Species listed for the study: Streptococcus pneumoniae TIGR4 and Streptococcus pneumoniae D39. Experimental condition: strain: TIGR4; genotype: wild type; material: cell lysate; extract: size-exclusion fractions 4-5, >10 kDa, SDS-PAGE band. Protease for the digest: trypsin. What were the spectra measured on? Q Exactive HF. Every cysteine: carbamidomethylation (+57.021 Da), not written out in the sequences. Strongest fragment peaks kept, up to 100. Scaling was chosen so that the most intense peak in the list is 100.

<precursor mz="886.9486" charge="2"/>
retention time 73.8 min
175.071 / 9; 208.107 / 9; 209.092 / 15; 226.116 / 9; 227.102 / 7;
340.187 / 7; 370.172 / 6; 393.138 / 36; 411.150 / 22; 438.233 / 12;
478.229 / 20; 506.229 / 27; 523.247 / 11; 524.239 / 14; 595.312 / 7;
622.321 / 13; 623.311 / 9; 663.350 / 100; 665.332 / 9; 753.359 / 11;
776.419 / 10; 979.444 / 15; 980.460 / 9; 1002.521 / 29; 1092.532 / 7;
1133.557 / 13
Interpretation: QPDSLVMPEIPQGSFK [0.90]
Monoisotopic mass: 1771.8815 Da
Mass error: +0.7 ppm
Matched intensity: 73%
Bond coverage: 6 of 15
Neutral mass: 1771.883 Da
What each peak is:
b(2)-H2O 208.107
b(2)-NH3 209.092
b(2) 226.116
internal-PE 227.102
internal-PEI 340.187
internal-PQGS 370.172
b(4)-NH3 411.150
y(4) 438.233
b(5)-H2O 523.247
b(5)-NH3 524.239
b(6)-H2O 622.321
b(6)-NH3 623.311
y(6) 663.350
b(7)-H2O 753.359
y(7) 776.419
b(9)-H2O 979.444
y(9) 1002.521
b(10)-H2O 1092.532
y(10) 1133.557